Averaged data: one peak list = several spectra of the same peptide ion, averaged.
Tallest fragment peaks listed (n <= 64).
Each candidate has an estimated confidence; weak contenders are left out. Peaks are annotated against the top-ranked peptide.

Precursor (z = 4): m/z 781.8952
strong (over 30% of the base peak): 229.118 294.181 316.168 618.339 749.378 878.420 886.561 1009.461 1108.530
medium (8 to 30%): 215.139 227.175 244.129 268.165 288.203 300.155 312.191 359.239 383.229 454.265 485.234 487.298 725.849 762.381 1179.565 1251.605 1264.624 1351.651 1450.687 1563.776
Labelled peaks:
ion	m/z
y2 +LR	288.203
y3 +A	359.239
y4 +Q	487.298
y5 +M	618.339
y6 +M	749.378
y7 +E	878.420
y8 +M	1009.461
y9 +V	1108.530
y10 +A	1179.565
y12 +TA	1351.651
b2 +DL	229.118
b3 +A	300.155
b5 +NA	485.234
b13	1251.605
b15 +AQ	1450.687
b15^2+	725.849
b16 +L	1563.776
internal LT	215.139
internal TAA	244.129
internal PLT-H2O	294.181
internal PLT	312.191
internal PLTA	383.229
internal PLTAA	454.265
Peptide matches:
1) DLANALDTSHGVGAQLPLTAAVMEMMQALR [confident, 99%]
Mods: none | Molecular formula: C132H222N38O43S3 | Theoretical neutral mass: 3123.5515 Da | Matched intensity: 80% | Taxon: Escherichia coli | Residues the ladder does not order: D1-L2, N4-A5, L6-G13, A14-Q15, P17-L18, T19-A20, L29-R30

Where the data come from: Sample source (organism): Escherichia coli. For these spectra the fragmentation method was HCD.